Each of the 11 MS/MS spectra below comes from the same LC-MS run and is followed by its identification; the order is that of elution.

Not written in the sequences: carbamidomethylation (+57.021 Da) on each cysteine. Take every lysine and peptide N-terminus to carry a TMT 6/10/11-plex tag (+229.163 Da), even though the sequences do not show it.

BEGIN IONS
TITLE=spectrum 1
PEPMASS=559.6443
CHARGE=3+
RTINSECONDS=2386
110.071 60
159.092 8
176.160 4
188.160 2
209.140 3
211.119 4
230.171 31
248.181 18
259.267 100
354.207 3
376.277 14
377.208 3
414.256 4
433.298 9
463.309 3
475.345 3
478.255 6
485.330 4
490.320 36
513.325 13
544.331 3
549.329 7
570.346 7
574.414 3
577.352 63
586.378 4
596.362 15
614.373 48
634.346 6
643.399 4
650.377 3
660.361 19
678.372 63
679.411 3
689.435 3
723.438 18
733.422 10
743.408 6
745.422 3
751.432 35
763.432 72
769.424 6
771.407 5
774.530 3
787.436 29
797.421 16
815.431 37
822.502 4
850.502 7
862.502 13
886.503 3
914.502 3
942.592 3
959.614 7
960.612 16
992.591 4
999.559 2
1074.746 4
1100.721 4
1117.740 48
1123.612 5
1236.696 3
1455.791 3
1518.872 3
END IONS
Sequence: M(ox)TVTHVWSGGK, probability 99%
Formula: C69[13C]8H123N17[15N]2O20S | Precursor mass error: -0.6 ppm | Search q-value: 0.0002 | Protein: Calcium-transporting ATPase (yloB, O34431) | Precursor neutral mass: 1675.911 Da
Assigned peaks: 110.071 (immonium H), 159.092 (immonium W), 230.171 (cleaved tag), 376.277 (y1), 377.208 (b1), 414.256 (b2-CH4SO), 433.298 (y2), 478.255 (b2), 490.320 (y3), 513.325 (b3-CH4SO), 549.329 (a3), 577.352 (y4), 614.373 (b4-CH4SO), 650.377 (a4), 660.361 (b4-H2O), 678.372 (b4), 745.422 (y5-H2O), 751.432 (b5-CH4SO), 763.432 (y5), 787.436 (a5), 797.421 (b5-H2O), 815.431 (b5), 850.502 (b6-CH4SO), 862.502 (y6), 886.503 (a6), 914.502 (b6), 999.559 (y7), 1123.612 (b8-CH4SO)

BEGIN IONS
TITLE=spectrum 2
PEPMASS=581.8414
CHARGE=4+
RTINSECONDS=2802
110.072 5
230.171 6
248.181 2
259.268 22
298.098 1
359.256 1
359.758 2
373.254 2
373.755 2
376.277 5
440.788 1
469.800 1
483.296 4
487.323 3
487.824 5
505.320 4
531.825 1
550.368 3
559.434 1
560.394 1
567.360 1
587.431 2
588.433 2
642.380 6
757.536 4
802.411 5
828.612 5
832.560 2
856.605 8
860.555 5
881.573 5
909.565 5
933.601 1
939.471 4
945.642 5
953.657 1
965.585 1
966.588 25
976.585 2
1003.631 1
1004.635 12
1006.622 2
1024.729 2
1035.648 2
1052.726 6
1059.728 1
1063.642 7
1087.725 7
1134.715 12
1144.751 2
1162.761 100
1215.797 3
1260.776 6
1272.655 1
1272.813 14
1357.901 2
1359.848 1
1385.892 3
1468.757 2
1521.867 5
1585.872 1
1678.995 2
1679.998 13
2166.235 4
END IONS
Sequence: KIGVPVYGIHCHEK, probability 99%
Formula: C98[13C]12H177N24[15N]3O25S | Precursor mass error: -3.4 ppm | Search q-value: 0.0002 | Protein: Sporulation-specific protease YabG (yabG, P37548) | Precursor neutral mass: 2323.336 Da
Assigned peaks: 110.072 (immonium H), 230.171 (cleaved tag), 376.277 (y1), 505.320 (y2), 559.434 (a1), 587.431 (b1), 642.380 (y3), 757.536 (b3), 802.411 (y4), 828.612 (a4), 856.605 (b4), 939.471 (y5), 953.657 (b5), 1024.729 (a6), 1052.726 (b6), 1215.797 (b7), 1272.813 (b8), 1357.901 (a9), 1385.892 (b9), 1468.757 (y10)

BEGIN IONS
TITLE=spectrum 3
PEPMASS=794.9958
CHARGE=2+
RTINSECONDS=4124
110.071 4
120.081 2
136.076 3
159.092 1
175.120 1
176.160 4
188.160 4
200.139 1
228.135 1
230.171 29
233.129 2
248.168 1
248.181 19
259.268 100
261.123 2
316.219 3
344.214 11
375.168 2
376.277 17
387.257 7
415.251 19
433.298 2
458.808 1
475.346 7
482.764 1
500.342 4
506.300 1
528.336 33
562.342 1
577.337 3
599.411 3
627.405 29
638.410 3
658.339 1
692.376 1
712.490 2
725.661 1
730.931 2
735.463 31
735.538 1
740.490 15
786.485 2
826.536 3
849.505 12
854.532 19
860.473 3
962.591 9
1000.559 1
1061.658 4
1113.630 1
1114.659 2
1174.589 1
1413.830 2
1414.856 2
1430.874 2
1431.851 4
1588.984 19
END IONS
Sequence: NALVLNPYVK, probability 99%
Formula: C69[13C]8H127N15[15N]2O18 | Precursor mass error: +1.0 ppm | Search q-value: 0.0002 | Protein: Putative adenine deaminase YerA (yerA, O34909) | Precursor neutral mass: 1587.977 Da
Assigned peaks: 136.076 (immonium Y), 200.139 (int(LN-CO)), 228.135 (int(LN)), 230.171 (cleaved tag), 233.129 (int(PY-CO)), 261.123 (int(PY)), 316.219 (a1), 344.214 (b1), 375.168 (int(NPY)), 376.277 (y1), 387.257 (a2), 415.251 (b2), 475.346 (y2), 500.342 (a3), 528.336 (b3), 599.411 (a4), 627.405 (b4), 638.410 (y3), 712.490 (a5), 735.463 (y4), 740.490 (b5), 786.485 (prec-NH3²⁺), 826.536 (a6), 849.505 (y5), 854.532 (b6), 962.591 (y6), 1061.658 (y7), 1114.659 (b8), 1588.984 (prec)

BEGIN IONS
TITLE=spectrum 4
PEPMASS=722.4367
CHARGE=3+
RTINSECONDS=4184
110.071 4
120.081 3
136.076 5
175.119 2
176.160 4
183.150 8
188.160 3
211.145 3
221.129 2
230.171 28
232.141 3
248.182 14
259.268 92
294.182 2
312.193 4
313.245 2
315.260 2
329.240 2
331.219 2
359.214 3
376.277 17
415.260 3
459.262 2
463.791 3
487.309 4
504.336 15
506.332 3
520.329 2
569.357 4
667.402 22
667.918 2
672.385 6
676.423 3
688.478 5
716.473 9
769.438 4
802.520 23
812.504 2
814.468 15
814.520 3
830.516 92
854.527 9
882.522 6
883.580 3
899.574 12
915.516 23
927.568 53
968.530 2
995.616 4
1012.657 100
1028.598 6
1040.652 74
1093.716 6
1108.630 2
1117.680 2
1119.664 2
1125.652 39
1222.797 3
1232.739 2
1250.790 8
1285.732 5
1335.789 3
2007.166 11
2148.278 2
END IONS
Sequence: EKNPLPITFYQK, probability 99%
Formula: C94[13C]12H168N19[15N]3O25 | Precursor mass error: +0.8 ppm | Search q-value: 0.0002 | Protein: Putative 3-methyladenine DNA glycosylase (yxlJ, P94378) | Precursor neutral mass: 2164.288 Da
Assigned peaks: 120.081 (immonium F), 136.076 (immonium Y), 183.150 (int(PL-CO)), 211.145 (int(PL)), 230.171 (cleaved tag), 294.182 (int(PIT-H2O)), 312.193 (int(PIT)), 331.219 (a1), 359.214 (b1), 376.277 (y1), 459.262 (int(PITF)), 487.309 (y2-NH3), 504.336 (y2), 569.357 (b6²⁺), 667.402 (y3), 676.423 (b8²⁺), 688.478 (a2), 716.473 (b2), 802.520 (a3), 812.504 (b3-H2O), 814.468 (y4), 830.516 (b3), 899.574 (a4), 915.516 (y5), 927.568 (b4), 1012.657 (a5), 1028.598 (y6), 1040.652 (b5), 1108.630 (y7-NH3), 1125.652 (y7), 1222.797 (a7), 1250.790 (b7), 1335.789 (y9)

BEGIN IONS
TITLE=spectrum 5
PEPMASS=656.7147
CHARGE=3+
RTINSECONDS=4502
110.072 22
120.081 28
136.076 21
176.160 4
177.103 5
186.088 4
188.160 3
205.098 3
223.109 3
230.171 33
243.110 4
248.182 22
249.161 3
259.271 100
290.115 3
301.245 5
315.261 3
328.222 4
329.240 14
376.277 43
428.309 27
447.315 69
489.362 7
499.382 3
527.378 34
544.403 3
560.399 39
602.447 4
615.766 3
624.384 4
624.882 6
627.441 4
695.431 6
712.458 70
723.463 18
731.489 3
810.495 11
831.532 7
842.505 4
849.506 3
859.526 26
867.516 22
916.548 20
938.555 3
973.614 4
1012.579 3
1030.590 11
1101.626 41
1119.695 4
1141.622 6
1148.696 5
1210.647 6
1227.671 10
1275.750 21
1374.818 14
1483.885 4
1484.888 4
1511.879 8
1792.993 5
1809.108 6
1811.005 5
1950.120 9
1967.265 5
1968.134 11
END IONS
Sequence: VVVQGFGNAGSYLAK, probability 99%
Formula: C85[13C]8H148N20[15N]2O24 | Precursor mass error: -1.2 ppm | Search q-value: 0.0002 | Protein: Cryptic catabolic NAD-specific glutamate dehydrogenase GudB (gudB, P50735) | Precursor neutral mass: 1967.122 Da
Assigned peaks: 120.081 (immonium F), 136.076 (immonium Y), 177.103 (int(GF-CO)), 186.088 (int(QG)), 205.098 (int(GF)), 230.171 (cleaved tag), 243.110 (int(GNA)), 301.245 (a1), 329.240 (b1), 376.277 (y1), 428.309 (b2), 447.315 (y2), 499.382 (a3), 527.378 (b3), 560.399 (y3), 695.431 (b5-NH3), 712.458 (b5), 723.463 (y4), 810.495 (y5), 831.532 (a6), 842.505 (b6-NH3), 849.506 (y6-H2O), 859.526 (b6), 867.516 (y6), 916.548 (b7), 938.555 (y7), 1012.579 (b8-H2O), 1030.590 (b8), 1101.626 (b9), 1141.622 (b10-NH3), 1227.671 (b11-H2O), 1968.134 (prec)

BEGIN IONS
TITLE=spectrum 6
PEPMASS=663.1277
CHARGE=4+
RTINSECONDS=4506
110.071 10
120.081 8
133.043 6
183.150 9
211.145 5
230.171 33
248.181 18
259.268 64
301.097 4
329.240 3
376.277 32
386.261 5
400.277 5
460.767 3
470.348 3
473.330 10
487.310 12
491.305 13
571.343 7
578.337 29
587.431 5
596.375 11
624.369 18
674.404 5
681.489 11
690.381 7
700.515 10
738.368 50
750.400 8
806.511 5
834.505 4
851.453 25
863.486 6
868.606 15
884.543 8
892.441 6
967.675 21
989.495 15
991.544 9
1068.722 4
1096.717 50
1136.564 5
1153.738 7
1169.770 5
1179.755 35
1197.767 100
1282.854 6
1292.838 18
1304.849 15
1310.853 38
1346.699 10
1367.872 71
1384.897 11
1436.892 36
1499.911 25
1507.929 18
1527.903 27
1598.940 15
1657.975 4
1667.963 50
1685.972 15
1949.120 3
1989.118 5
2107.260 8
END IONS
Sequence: KLPAVETLGCASIICSDK, probability 99%
Formula: C107[13C]12H204N25[15N]3O34S2 | Precursor mass error: -1.2 ppm | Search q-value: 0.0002 | Protein: Calcium-transporting ATPase (yloB, O34431) | Precursor neutral mass: 2648.482 Da
Assigned peaks: 133.043 (immonium C(cam)), 183.150 (int(LP-CO)), 211.145 (int(LP)), 230.171 (cleaved tag), 376.277 (y1), 491.305 (y2), 578.337 (y3), 587.431 (b1), 700.515 (b2), 738.368 (y4), 851.453 (y5), 868.606 (b4), 967.675 (b5), 1068.722 (a6), 1096.717 (b6), 1169.770 (a7), 1179.755 (b7-H2O), 1197.767 (b7), 1282.854 (a8), 1292.838 (b8-H2O), 1310.853 (b8), 1367.872 (b9), 1499.911 (a10), 1527.903 (b10), 1598.940 (b11), 1657.975 (a12), 1667.963 (b12-H2O), 1685.972 (b12)

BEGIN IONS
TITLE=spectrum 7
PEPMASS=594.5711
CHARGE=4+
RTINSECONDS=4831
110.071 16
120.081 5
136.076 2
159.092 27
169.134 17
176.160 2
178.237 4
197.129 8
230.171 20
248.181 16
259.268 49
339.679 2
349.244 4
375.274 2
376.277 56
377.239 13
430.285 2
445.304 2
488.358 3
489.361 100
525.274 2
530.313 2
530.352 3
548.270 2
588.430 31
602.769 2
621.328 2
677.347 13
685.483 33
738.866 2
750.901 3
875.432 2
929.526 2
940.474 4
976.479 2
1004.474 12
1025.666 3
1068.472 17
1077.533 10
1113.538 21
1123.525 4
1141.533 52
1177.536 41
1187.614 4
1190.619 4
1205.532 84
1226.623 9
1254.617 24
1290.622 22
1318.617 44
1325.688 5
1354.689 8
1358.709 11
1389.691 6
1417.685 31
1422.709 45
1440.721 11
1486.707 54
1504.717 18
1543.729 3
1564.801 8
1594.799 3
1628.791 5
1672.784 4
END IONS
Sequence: FPM(ox)GM(ox)GGEHLVSWPVIK, probability 99%
Formula: C104[13C]8H173N23[15N]2O27S2 | Precursor mass error: -1.3 ppm | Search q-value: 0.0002 | Protein: Agmatinase (speB, P70999) | Precursor neutral mass: 2374.255 Da
Assigned peaks: 110.071 (immonium H), 120.081 (immonium F), 159.092 (immonium W), 169.134 (int(PV-CO)), 197.129 (int(PV)), 230.171 (cleaved tag), 349.244 (a1), 376.277 (y1), 377.239 (b1), 489.361 (y2), 588.430 (y3), 621.328 (b3), 685.483 (y4), 875.432 (b7-CH4SO), 1004.474 (b8-CH4SO), 1068.472 (b8), 1141.533 (b9-CH4SO), 1177.536 (a9), 1205.532 (b9), 1254.617 (b10-CH4SO), 1290.622 (a10), 1318.617 (b10), 1389.691 (a11), 1417.685 (b11), 1440.721 (b12-CH4SO), 1486.707 (b12-H2O), 1504.717 (b12), 1672.784 (b13-H2O)

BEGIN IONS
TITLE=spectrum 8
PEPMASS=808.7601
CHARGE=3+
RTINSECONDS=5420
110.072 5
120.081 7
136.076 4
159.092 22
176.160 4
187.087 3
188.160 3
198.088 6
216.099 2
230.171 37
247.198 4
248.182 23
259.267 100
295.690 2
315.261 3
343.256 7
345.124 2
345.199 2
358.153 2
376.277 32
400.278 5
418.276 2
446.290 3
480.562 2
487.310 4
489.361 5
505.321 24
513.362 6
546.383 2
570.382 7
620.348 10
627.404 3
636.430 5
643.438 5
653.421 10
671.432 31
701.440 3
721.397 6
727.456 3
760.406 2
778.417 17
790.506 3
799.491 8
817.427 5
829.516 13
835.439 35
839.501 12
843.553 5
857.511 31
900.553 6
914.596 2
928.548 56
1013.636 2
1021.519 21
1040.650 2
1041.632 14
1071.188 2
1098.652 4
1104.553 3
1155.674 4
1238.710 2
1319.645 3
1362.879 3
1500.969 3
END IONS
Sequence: IGLGTWAIGGTM(ox)WGGTDEK, probability 99%
Formula: C103[13C]8H172N24[15N]2O32S | Precursor mass error: +1.0 ppm | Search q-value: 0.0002 | Protein: Aldo-keto reductase YhdN (yhdN, P80874) | Precursor neutral mass: 2423.258 Da
Assigned peaks: 159.092 (immonium W), 198.088 (int(GGT-H2O)), 216.099 (int(GGT)), 230.171 (cleaved tag), 315.261 (a1), 343.256 (b1), 376.277 (y1), 400.278 (b2), 487.310 (y2-H2O), 505.321 (y2), 513.362 (b3), 570.382 (b4), 620.348 (y3), 643.438 (a5), 653.421 (b5-H2O), 671.432 (b5), 721.397 (y4), 760.406 (y5-H2O), 778.417 (y5), 817.427 (y6-H2O), 829.516 (a6), 835.439 (y6), 839.501 (b6-H2O), 857.511 (b6), 900.553 (a7), 928.548 (b7), 1013.636 (a8), 1021.519 (y7), 1041.632 (b8), 1098.652 (b9), 1104.553 (y8-CH4SO), 1155.674 (b10), 1238.710 (b11-H2O), 1319.645 (y11-CH4SO)

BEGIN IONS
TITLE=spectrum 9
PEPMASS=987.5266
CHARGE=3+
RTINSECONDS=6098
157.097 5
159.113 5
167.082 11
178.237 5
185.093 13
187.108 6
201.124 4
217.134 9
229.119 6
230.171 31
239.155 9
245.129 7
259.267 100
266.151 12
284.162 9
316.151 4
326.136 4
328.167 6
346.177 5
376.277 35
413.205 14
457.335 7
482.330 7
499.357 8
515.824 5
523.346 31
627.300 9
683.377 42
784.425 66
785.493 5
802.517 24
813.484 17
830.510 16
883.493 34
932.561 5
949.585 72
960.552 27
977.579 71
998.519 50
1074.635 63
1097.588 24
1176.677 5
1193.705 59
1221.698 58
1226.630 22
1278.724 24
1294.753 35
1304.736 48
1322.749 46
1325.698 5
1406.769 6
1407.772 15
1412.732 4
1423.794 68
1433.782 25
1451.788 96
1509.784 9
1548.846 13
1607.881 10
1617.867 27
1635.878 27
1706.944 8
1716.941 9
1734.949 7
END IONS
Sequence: LRPSFFPFTEPSVEVDVTCFK, probability 99%
Formula: C133[13C]8H212N28[15N]2O37S | Precursor mass error: +0.7 ppm | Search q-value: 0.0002 | Protein: Phenylalanine--tRNA ligase alpha subunit (pheS, P17921) | Precursor neutral mass: 2959.558 Da
Assigned peaks: 157.097 (int(PS-CO)), 159.113 (int(SV-CO)), 167.082 (int(PS-H2O)), 185.093 (int(PS)), 187.108 (int(SV)), 201.124 (int(VT)), 217.134 (int(FP-CO)), 229.119 (int(VE)), 230.171 (cleaved tag), 245.129 (int(FP)), 266.151 (int(PSV-H2O)), 284.162 (int(PSV)), 316.151 (int(SVE)), 328.167 (int(PFT-H2O)), 346.177 (int(PFT)), 376.277 (y1), 413.205 (int(EPSV)), 482.330 (b2-NH3), 499.357 (b2), 523.346 (y2), 627.300 (int(PSVEVD)), 683.377 (y3), 784.425 (y4), 802.517 (a5), 813.484 (b5-NH3), 830.510 (b5), 883.493 (y5), 949.585 (a6), 960.552 (b6-NH3), 977.579 (b6), 998.519 (y6), 1074.635 (b7), 1097.588 (y7), 1193.705 (a8), 1221.698 (b8), 1226.630 (y8), 1294.753 (a9), 1304.736 (b9-H2O), 1322.749 (b9), 1325.698 (y9), 1412.732 (y10), 1423.794 (a10), 1433.782 (b10-H2O), 1451.788 (b10), 1509.784 (y11), 1548.846 (b11), 1607.881 (a12), 1617.867 (b12-H2O), 1635.878 (b12), 1706.944 (a13), 1716.941 (b13-H2O), 1734.949 (b13)

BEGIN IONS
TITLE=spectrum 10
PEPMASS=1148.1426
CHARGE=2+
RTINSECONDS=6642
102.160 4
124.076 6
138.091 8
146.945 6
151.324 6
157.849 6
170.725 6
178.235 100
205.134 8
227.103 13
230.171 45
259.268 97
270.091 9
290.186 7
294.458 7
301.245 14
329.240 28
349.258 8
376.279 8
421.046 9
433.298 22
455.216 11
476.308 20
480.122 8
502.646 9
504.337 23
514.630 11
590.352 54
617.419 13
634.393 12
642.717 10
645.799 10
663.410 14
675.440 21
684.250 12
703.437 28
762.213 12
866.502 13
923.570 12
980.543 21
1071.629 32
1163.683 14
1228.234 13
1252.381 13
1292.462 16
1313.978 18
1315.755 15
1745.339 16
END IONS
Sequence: VFNLYNPFPEIDIAGK, probability 99%
Formula: C104[13C]8H169N21[15N]2O28 | Precursor mass error: -0.4 ppm | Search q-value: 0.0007 | Protein: Spore germination lipase LipC (lipC, P42969) | Precursor neutral mass: 2294.271 Da
Assigned peaks: 230.171 (cleaved tag), 301.245 (a1), 329.240 (b1), 376.279 (y1), 433.298 (y2), 455.216 (int(PEID)), 476.308 (b2), 504.337 (y3), 590.352 (b3), 617.419 (y4), 675.440 (a4), 703.437 (b4), 866.502 (b5), 980.543 (b6), 1071.629 (y8), 1315.755 (y10)

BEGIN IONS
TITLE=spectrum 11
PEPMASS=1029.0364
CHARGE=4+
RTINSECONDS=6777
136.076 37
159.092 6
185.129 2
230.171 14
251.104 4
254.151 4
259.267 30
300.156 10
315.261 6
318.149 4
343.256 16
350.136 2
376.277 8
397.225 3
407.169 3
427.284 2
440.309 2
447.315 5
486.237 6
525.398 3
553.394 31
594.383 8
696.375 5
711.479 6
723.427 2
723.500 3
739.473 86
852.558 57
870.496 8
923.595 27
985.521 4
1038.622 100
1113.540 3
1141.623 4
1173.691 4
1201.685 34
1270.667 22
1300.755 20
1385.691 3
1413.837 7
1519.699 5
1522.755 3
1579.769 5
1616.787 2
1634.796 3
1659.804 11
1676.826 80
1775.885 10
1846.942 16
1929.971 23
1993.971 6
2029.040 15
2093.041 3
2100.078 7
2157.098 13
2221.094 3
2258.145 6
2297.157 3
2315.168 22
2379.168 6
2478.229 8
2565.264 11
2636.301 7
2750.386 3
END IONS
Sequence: LPIWIADYVLASYGTGAVM(ox)AVPGHDERDFEFAK, probability 99%
Formula: C185[13C]8H288N42[15N]2O53S | Precursor mass error: +1.0 ppm | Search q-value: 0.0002 | Protein: Leucine--tRNA ligase (leuS, P36430) | Precursor neutral mass: 4112.116 Da
Assigned peaks: 136.076 (immonium Y), 159.092 (immonium W), 185.129 (int(IA)), 230.171 (cleaved tag), 251.104 (int(SY)), 254.151 (int(VPG)), 300.156 (int(IAD)), 315.261 (a1), 318.149 (int(AVM(ox))), 343.256 (b1), 350.136 (int(ADY)), 376.277 (y1), 397.225 (int(PIW)), 407.169 (int(PGHD)), 440.309 (b2), 447.315 (y2), 486.237 (int(WIAD)), 525.398 (a3), 553.394 (b3), 594.383 (y3), 696.375 (int(PIWIAD)), 711.479 (a4), 723.427 (y4), 739.473 (b4), 852.558 (b5), 870.496 (y5), 923.595 (b6), 985.521 (y6), 1038.622 (b7), 1141.623 (y7), 1173.691 (a8), 1201.685 (b8), 1270.667 (y8), 1300.755 (b9), 1385.691 (y9), 1413.837 (b10), 1522.755 (y10), 1579.769 (y11), 1659.804 (y12-NH3), 1676.826 (y12), 1775.885 (y13), 1846.942 (y14), 1929.971 (y15-CH4SO), 1993.971 (y15), 2029.040 (y16-CH4SO), 2093.041 (y16), 2100.078 (y17-CH4SO), 2157.098 (y18-CH4SO), 2221.094 (y18), 2258.145 (y19-CH4SO), 2315.168 (y20-CH4SO), 2379.168 (y20), 2478.229 (y21-CH4SO), 2565.264 (y22-CH4SO), 2636.301 (y23-CH4SO)

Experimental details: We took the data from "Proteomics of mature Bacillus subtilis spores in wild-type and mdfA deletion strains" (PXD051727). Sample organism: Bacillus subtilis PY79. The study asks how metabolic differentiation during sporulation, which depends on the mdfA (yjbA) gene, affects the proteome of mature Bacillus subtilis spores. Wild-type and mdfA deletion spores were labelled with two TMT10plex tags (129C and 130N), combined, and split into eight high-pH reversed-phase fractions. Recorded for this sample: strain: PY79; material: mature spores; extract: high pH reversed-phase peptide fraction; fraction: 7. The enzyme used for digestion was trypsin. The measurements were made on Orbitrap Fusion.